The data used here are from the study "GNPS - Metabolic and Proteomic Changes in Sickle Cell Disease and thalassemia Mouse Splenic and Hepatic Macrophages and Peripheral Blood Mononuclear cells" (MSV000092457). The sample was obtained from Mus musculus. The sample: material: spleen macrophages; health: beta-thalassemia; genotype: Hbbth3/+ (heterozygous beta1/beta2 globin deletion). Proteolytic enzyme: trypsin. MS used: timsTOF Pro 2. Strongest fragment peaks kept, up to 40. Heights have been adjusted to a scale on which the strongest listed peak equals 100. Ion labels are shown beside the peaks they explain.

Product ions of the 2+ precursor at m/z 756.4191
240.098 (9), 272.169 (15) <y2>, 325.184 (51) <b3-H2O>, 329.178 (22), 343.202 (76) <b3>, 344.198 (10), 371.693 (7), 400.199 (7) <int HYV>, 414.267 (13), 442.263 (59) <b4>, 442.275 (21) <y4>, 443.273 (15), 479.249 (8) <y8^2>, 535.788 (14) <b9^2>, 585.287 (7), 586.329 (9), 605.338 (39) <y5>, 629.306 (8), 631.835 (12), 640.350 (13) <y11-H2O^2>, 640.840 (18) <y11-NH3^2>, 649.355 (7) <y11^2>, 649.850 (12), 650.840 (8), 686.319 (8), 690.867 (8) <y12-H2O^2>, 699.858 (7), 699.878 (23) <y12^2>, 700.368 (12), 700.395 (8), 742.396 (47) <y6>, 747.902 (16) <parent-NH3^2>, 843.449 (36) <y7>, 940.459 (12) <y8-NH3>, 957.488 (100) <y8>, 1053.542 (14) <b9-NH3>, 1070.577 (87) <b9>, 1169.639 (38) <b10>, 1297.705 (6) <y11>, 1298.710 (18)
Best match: LTQVLNTHYVAPR [99%]
Modified residues: none
Error: -1.3 ppm
Matched intensity: 80%
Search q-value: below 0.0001
Measured neutral mass: 1510.824 Da
Residues whose order the peaks leave open: P12-R13